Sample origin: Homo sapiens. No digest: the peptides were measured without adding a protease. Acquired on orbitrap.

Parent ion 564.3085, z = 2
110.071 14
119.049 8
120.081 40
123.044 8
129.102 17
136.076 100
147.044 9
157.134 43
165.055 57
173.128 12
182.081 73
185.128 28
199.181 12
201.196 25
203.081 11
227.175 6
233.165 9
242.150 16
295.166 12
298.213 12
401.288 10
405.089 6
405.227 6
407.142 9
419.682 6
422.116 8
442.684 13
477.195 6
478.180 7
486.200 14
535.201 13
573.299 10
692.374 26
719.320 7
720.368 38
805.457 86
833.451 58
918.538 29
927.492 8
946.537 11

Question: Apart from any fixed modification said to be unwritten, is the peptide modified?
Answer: No modifications to list.

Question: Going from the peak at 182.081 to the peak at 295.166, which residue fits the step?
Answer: Measured gap 113.085 versus residue mass 113.084: a match to leucine or isoleucine (L/I).

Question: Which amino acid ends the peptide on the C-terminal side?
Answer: Tyrosine (Y)

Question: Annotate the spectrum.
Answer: y1 +Y 182.081, y2 +L 295.166, y7 927.492, b5 573.299, b6 +F 720.368, b7 +L 833.451, b8 +L 946.537, a2 173.128, a6 692.374, a7 805.457, a8 918.538, int. LL-CO 199.181, int. LL 227.175, F immonium 120.081, Y immonium 136.076

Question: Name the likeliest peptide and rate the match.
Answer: SLSREFLLY - 0.99

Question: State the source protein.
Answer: Prolyl 4-hydroxylase subunit alpha-3 (P4HA3, Q7Z4N8), residues 248 to 256.